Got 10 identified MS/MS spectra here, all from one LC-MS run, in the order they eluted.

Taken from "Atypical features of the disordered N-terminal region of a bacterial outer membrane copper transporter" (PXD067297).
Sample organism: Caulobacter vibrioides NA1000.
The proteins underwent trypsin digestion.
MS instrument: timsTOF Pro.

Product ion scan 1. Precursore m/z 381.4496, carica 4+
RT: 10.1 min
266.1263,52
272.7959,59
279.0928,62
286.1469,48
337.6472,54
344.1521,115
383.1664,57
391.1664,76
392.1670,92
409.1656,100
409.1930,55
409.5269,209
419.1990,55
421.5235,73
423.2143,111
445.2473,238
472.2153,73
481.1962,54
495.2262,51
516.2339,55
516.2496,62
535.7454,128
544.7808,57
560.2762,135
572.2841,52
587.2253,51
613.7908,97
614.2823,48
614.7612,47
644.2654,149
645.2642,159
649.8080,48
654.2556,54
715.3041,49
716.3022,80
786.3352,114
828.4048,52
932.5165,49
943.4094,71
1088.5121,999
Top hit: LIAHGADREDAAQR
Probability correct: 90%
Elemental formula: C62H103N23O22
Precursor error: +2.9 ppm
Bonds covered: 6 of 13
Explained peaks: 266.1263 = internal AHG | 286.1469 = y2-NH3 | 409.1930 = y11(3+) | 423.2143 = y7(2+) | 445.2473 = y4 | 472.2153 = y8-NH3(2+) | 516.2496 = y9(2+) | 535.7454 = y10-H2O(2+) | 560.2762 = y5 | 828.4048 = y7-NH3 | 943.4094 = y8-NH3 | 1088.5121 = y10

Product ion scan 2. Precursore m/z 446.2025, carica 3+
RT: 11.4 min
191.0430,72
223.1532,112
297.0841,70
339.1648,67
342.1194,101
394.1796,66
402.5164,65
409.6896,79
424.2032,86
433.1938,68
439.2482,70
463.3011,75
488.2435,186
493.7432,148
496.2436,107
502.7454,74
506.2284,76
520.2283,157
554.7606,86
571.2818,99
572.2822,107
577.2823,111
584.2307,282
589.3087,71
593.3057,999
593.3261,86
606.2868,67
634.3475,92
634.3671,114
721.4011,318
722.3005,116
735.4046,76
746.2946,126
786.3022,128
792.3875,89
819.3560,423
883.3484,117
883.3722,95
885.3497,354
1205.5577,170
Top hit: MPPKPAMSGM(+15.99)HH
Probability correct: 85%
Elemental formula: C56H89N17O15S3
Precursor error: -2.2 ppm
Bonds covered: 6 of 11
Explained peaks: 433.1938 = y4-CH4SO | 506.2284 = y9(2+) | 520.2283 = y5-CH4SO | 554.7606 = y10(2+) | 584.2307 = y5 | 722.3005 = y7-CH4SO | 786.3022 = y7 | 819.3560 = y8-CH4SO | 883.3484 = y8 | 1205.5577 = y11

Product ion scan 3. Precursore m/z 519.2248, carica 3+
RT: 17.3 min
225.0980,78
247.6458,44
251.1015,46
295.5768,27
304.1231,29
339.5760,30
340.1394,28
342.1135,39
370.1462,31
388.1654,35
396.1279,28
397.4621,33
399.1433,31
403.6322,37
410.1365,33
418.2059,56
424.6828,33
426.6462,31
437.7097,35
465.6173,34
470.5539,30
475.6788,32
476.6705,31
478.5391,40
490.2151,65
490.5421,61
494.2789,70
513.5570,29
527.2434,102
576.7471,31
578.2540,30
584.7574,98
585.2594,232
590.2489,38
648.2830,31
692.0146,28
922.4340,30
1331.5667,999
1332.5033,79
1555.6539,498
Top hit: SHYDMSPEDYRR
Probability correct: 99%
Elemental formula: C65H94N20O23S
Precursor error: +0.3 ppm
Bonds covered: 7 of 11
Explained peaks: 225.0980 = b2 | 247.6458 = y3(2+) | 370.1462 = b3-H2O | 388.1654 = b3 | 410.1365 = internal YDM | 418.2059 = y6(2+) | 490.2151 = y11(3+) | 494.2789 = y3 | 513.5570 = parent-NH3(3+) | 527.2434 = y8(2+) | 584.7574 = y9(2+) | 922.4340 = y7 | 1331.5667 = y10 | 1555.6539 = parent

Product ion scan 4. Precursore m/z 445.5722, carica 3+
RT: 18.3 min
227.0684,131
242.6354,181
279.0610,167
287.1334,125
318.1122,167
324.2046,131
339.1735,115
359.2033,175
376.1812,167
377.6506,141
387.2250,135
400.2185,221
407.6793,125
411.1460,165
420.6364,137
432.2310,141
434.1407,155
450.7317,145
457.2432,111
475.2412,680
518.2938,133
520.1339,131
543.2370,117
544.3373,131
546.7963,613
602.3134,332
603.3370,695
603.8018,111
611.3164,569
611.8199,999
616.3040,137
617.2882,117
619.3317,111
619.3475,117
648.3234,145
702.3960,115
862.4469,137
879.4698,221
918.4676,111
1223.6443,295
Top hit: IEGRPYTTIER
Probability correct: 99%
Elemental formula: C58H95N17O19
Precursor error: -3.2 ppm
Bonds covered: 6 of 10
Explained peaks: 287.1334 = y2-NH3 | 400.2185 = y3-NH3 | 450.7317 = b8-H2O(2+) | 518.2938 = y4 | 546.7963 = y9(2+) | 602.3134 = y5-NH3 | 611.3164 = y10(2+) | 619.3475 = y5 | 862.4469 = y7-NH3 | 879.4698 = y7 | 918.4676 = b8

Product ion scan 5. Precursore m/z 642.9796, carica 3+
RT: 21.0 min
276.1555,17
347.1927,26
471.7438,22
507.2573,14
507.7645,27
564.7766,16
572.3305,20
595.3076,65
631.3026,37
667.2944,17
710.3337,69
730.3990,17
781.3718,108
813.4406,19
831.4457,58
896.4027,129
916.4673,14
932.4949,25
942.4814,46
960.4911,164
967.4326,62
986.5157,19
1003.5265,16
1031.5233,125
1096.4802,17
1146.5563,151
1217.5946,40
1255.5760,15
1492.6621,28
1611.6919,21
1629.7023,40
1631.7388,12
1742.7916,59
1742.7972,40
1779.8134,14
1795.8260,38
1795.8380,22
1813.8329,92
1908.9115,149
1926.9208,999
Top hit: LALHHTGTEADADTFAEK
Probability correct: 99%
Elemental formula: C83H127N23O30
Precursor error: +2.6 ppm
Bonds covered: 14 of 17
Explained peaks: 276.1555 = y2 | 347.1927 = y3 | 471.7438 = b9-H2O(2+) | 507.2573 = b10-H2O(2+) | 564.7766 = b11-H2O(2+) | 572.3305 = b5 | 595.3076 = y5 | 710.3337 = y6 | 730.3990 = b7 | 781.3718 = y7 | 813.4406 = b8-H2O | 831.4457 = b8 | 896.4027 = y8 | 932.4949 = a9 | 942.4814 = b9-H2O | 960.4911 = b9 | 967.4326 = y9 | 1003.5265 = a10 | 1031.5233 = b10 | 1096.4802 = y10 | 1146.5563 = b11 | 1217.5946 = b12 | 1492.6621 = y14 | 1611.6919 = y15-H2O | 1629.7023 = y15 | 1742.7972 = y16 | 1795.8260 = y17-H2O | 1813.8329 = y17 | 1926.9208 = parent

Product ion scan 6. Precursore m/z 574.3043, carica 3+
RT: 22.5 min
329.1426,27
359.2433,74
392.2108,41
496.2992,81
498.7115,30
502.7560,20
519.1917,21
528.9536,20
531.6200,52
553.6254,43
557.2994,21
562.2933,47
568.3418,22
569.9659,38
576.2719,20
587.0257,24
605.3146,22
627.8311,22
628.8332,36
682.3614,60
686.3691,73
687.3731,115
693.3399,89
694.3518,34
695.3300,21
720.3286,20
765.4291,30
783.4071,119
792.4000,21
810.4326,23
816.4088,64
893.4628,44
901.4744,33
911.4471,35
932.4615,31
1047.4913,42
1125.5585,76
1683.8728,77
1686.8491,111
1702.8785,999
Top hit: QPELKDVQTDAHLAR
Probability correct: 90%
Elemental formula: C73H121N23O25
Precursor error: +0.4 ppm
Bonds covered: 7 of 14
Explained peaks: 359.2433 = y3 | 392.2108 = y7(2+) | 496.2992 = y4 | 531.6200 = y14(3+) | 682.3614 = y6 | 694.3518 = b6-NH3 | 783.4071 = y7 | 810.4326 = b7 | 893.4628 = y8-H2O | 1125.5585 = y10

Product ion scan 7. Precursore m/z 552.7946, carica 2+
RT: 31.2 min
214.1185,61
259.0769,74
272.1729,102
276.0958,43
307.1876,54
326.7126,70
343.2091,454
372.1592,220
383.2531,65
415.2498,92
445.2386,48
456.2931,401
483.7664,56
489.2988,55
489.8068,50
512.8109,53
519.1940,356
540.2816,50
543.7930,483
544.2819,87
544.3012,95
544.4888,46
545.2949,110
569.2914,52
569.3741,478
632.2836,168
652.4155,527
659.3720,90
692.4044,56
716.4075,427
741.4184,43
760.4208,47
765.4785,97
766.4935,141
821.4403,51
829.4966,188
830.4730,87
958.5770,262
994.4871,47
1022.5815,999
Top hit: QM(+15.99)IM(+15.99)ILAPR
Probability correct: 90%
Elemental formula: C47H85N13O13S2
Precursor error: -7.7 ppm
Bonds covered: 6 of 8
Explained peaks: 259.0769 = b2-NH3 | 272.1729 = y2 | 276.0958 = b2 | 343.2091 = y3 | 372.1592 = b3-NH3 | 383.2531 = y7-CH4SO(2+) | 415.2498 = y7(2+) | 456.2931 = y4 | 519.1940 = b4-NH3 | 543.7930 = parent-H2O(2+) | 544.2819 = parent-NH3(2+) | 569.3741 = y5 | 632.2836 = b5-NH3 | 652.4155 = y6-CH4SO | 716.4075 = y6 | 829.4966 = y7

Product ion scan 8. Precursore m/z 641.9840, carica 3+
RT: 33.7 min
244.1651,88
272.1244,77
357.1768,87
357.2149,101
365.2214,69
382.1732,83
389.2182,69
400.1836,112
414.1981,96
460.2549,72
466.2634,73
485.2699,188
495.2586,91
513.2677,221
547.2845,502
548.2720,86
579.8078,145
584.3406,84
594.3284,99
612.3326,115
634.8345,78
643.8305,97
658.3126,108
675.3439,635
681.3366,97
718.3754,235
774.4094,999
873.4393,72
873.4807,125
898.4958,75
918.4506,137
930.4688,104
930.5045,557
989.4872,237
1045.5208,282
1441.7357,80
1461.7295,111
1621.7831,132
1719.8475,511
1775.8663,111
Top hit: FGPYVEELAAEGSSDKPK
Probability correct: 90%
Elemental formula: C86H130N20O30
Precursor error: +2.1 ppm
Bonds covered: 5 of 17
Explained peaks: 244.1651 = y2 | 718.3754 = y7 | 918.4506 = y9 | 989.4872 = y10 | 1719.8475 = y16

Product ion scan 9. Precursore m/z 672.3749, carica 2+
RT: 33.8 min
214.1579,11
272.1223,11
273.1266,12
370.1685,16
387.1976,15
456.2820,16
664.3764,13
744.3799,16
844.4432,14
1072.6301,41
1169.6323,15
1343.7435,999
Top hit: VGDIVVAFRPDR
Probability correct: 90%
Elemental formula: C60H98N18O17
Precursor error: -0.4 ppm
Bonds covered: 3 of 11
Explained peaks: 272.1223 = b3 | 370.1685 = y3-NH3 | 387.1976 = y3 | 744.3799 = y6-NH3 | 1072.6301 = y9 | 1169.6323 = b11 | 1343.7435 = parent

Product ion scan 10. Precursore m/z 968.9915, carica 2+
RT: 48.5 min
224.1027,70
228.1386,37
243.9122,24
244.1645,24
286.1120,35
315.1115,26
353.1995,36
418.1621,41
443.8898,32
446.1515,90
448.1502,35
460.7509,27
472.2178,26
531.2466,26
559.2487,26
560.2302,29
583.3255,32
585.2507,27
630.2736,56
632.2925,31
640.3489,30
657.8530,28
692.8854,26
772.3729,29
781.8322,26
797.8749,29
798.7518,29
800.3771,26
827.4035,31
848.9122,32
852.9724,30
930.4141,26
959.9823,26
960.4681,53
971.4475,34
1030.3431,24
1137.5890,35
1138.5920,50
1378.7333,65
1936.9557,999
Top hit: C(+57.02)GPMLAGLAESLEHGAVPK
Probability correct: 90%
Elemental formula: C83H137N23O26S2
Precursor error: +7.1 ppm
Bonds covered: 7 of 18
Explained peaks: 244.1645 = y2 | 315.1115 = b3 | 446.1515 = b4 | 630.2736 = b6 | 797.8749 = b16(2+) | 800.3771 = b8 | 959.9823 = parent-H2O(2+) | 960.4681 = parent-NH3(2+) | 1137.5890 = y11 | 1138.5920 = y11 iso1 | 1378.7333 = y14 | 1936.9557 = parent